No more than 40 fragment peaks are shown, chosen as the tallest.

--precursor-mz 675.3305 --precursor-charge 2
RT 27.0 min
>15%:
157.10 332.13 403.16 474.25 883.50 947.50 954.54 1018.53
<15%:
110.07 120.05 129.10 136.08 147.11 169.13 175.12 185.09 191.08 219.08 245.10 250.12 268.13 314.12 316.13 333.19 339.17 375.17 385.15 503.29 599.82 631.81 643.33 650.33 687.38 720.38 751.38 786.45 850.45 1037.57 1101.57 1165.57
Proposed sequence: SPM[+15.9949]APVTM[+15.9949]GLASR (99%)
Chemical formula: C55H96N16O19S2
Bond coverage: 10 of 12
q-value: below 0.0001
Precursor neutral mass: 1348.646 Da
Peak labels: {"a2": 157.10, "y1": 175.12, "b2": 185.09, "int M[+15.9949]A-CO": 191.08, "int M[+15.9949]A": 219.08, "int PM[+15.9949]": 245.10, "b3-CH4SO": 268.13, "b3-H2O": 314.12, "int PM[+15.9949]A": 316.13, "b3": 332.13, "y3": 333.19, "b4-CH4SO": 339.17, "a4": 375.17, "b4-H2O": 385.15, "b4": 403.16, "y9^2": 474.25, "y5": 503.29, "y12-CH4SO^2": 599.82, "y12^2": 631.81, "precursor-CH4SO^2": 643.33, "y6": 650.33, "y7-CH4SO": 687.38, "y7": 751.38, "y8-CH4SO": 786.45, "y8": 850.45, "y9-CH4SO": 883.50, "y9": 947.50, "y10-CH4SO": 954.54, "y10": 1018.53, "y11-CH4SO": 1101.57, "y11": 1165.57}

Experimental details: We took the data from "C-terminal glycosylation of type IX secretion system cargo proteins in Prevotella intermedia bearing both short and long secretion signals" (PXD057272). The sample under study is from Prevotella intermedia ATCC 25611 = DSM 20706. The sample: strain: ATCC 25611; medium: brain-heart infusion and tryptic soy broth with hemin, vitamin K and cysteine; time: 24 h growth. enzyme=trypsin. The mass spectrometer was Orbitrap Fusion Lumos.